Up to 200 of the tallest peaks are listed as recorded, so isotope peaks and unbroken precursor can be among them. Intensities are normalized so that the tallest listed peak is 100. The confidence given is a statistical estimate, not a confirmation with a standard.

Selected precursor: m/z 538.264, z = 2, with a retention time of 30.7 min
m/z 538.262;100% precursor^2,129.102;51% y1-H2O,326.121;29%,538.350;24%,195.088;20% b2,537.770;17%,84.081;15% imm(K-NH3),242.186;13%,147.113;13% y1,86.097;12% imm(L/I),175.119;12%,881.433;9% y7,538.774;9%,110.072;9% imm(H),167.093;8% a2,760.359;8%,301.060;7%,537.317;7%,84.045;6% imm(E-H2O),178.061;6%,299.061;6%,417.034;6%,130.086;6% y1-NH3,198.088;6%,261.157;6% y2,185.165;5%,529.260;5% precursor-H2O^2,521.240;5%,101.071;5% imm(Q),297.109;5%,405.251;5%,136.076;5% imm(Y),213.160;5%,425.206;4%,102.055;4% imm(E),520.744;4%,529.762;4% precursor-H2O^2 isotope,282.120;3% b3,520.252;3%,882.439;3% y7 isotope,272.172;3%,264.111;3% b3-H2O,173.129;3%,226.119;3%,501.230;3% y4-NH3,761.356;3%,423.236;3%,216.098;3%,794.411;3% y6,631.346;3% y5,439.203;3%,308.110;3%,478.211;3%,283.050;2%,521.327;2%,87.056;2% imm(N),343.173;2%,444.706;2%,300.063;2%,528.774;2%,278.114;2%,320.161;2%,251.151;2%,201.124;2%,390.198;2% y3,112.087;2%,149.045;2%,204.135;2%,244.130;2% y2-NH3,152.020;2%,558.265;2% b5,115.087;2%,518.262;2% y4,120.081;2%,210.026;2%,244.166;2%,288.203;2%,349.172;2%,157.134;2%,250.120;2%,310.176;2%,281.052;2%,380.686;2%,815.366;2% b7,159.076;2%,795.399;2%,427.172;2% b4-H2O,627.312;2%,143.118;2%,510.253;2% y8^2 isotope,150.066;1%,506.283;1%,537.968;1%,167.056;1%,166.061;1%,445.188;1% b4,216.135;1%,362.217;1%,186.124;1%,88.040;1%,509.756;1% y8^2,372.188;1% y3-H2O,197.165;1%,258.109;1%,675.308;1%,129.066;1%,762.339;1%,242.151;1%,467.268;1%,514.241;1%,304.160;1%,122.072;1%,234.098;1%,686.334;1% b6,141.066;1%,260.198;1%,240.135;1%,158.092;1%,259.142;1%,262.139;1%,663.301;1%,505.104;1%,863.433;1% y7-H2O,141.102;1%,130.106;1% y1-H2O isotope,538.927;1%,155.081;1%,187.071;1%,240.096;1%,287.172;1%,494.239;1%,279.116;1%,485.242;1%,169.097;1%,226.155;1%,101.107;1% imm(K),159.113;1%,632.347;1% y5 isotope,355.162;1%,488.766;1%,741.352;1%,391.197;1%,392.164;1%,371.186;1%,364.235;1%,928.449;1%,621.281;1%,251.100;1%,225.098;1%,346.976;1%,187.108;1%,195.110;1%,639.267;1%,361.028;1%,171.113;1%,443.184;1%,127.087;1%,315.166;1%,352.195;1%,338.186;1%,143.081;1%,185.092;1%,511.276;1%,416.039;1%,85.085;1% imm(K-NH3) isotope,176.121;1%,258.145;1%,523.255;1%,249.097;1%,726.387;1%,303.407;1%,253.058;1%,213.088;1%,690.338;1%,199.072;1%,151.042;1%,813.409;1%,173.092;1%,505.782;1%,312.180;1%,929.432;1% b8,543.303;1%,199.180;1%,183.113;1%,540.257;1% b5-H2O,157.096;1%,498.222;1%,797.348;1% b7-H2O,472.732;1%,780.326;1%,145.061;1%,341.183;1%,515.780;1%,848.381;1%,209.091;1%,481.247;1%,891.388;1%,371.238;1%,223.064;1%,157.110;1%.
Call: GHSYLQENK, very strong
Modified residues: none; Chemical formula: C46H70N14O16; Intensity explained: 47%; Bonds covered: 8 of 8; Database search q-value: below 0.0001; Organism: Homo sapiens; Observed mass: 1074.513 Da; Residues the ladder does not order: none

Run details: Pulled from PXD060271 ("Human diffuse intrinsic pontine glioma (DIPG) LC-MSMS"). Taxonomy: Homo sapiens. Sample details: material: cells; extract: anti-Flag immunoprecipitation. Protease for the digest: trypsin. Mass spectrometer Q Exactive HF, fragmentation HCD.